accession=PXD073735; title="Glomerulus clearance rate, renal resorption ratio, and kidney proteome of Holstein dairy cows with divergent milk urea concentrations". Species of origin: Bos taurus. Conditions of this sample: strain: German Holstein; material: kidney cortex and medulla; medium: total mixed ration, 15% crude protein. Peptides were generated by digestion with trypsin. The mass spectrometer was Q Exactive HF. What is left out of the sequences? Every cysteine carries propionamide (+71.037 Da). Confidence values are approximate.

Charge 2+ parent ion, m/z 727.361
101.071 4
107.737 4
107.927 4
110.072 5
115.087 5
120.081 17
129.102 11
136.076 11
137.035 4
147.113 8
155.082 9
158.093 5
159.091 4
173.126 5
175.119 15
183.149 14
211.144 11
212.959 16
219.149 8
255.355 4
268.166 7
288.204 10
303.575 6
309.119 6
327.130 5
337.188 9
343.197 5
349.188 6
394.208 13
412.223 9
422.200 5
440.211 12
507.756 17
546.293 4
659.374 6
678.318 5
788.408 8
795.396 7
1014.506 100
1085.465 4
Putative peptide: GDGPLPEELEELR, very high, 99%
Modifications: none
Chemical formula: C62H100N16O24
Calculated mass: 1452.7096 Da
Matched intensity: 57%
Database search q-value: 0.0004
Protein's organism: Bos taurus
Measured neutral mass: 1452.707 Da
Annotation: 155.082 -> internal-GP; 158.093 -> y1-17; 175.119 -> y1; 183.149 -> internal-PL-28; 211.144 -> internal-PL; 268.166 -> internal-GPL; 288.204 -> y2; 309.119 -> b4-18; 327.130 -> b4; 422.200 -> b5-18; 440.211 -> b5; 507.756 -> y8(2+); 546.293 -> y4; 659.374 -> y5; 788.408 -> y6; 1014.506 -> y8